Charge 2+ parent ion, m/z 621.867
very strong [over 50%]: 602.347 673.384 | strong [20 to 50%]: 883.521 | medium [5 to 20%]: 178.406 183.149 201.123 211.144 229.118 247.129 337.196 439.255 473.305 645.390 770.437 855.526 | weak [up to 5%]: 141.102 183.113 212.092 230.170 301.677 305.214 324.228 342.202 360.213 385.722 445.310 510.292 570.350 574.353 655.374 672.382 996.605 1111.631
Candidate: [TMTpro]-APPAALWGR (confidence 35%)
Measured neutral mass: 1241.719 Da
Peak identities: 673.384 = y_6 | 602.347 = y_5 | 473.305 = b_2 | 770.437 = y_7 | 337.196 = y_6^2 | 305.214 = cleaved tag | 301.677 = y_5^2 | 445.310 = a_2 | 385.722 = y_7^2

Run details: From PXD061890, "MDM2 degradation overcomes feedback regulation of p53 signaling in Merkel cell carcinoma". The biological material was derived from Homo sapiens. The proteins had been digested by trypsin. Setup: Orbitrap Fusion Lumos, HCD.